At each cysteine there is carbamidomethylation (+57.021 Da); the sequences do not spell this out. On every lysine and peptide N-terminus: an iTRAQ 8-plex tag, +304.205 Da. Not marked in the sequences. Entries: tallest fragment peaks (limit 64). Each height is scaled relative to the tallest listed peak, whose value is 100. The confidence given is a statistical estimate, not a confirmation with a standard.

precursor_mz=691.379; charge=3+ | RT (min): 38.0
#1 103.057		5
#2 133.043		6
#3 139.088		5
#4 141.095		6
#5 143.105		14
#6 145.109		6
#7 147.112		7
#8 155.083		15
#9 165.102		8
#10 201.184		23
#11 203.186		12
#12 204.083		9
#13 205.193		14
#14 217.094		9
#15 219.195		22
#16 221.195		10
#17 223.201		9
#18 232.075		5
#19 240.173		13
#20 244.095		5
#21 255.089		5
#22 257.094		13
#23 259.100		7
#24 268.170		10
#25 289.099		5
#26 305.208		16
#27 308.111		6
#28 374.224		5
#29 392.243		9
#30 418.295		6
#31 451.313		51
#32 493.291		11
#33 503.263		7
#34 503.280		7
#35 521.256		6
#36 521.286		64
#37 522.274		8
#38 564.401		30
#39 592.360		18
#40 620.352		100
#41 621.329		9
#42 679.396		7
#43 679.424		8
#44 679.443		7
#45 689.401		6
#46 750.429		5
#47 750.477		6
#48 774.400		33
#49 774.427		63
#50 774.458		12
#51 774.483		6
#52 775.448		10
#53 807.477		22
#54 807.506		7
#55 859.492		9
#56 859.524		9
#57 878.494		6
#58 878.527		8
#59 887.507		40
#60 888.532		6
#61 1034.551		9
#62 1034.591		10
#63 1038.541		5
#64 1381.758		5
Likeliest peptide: SEVPGIFCAGADLK
ID confidence: 99%
PTMs: only the fixed ones
Monoisotopic mass: 2071.1233 Da
Matched intensity: 53%
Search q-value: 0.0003
From protein: AU RNA binding methylglutaconyl-CoA hydratase (AUH, A0ABI7WWN2)
Position in protein: 131-144
Protein's organism: Felis catus
Measured neutral mass: 2071.115 Da
Order not fixed by the main ion series: P4-G5
Fragment matches: 133.043 [imm(C(cam))], 232.075 [int. CA], 305.208 [intact tag], 392.243 [b1], 451.313 [y1], 493.291 [a2], 503.280 [b2-H2O], 521.286 [b2], 564.401 [y2], 592.360 [a3], 620.352 [b3], 679.424 [y3], 750.477 [y4], 774.427 [b5], 807.477 [y5], 878.527 [y6], 887.507 [b6], 1034.591 [b7], 1038.541 [y7]

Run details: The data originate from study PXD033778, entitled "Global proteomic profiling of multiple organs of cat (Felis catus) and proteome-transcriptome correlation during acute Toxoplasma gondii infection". The sample comes from Felis catus. Conditions of this sample: time: 7 days post-infection. The protease here was trypsin. Instrument: TripleTOF 5600.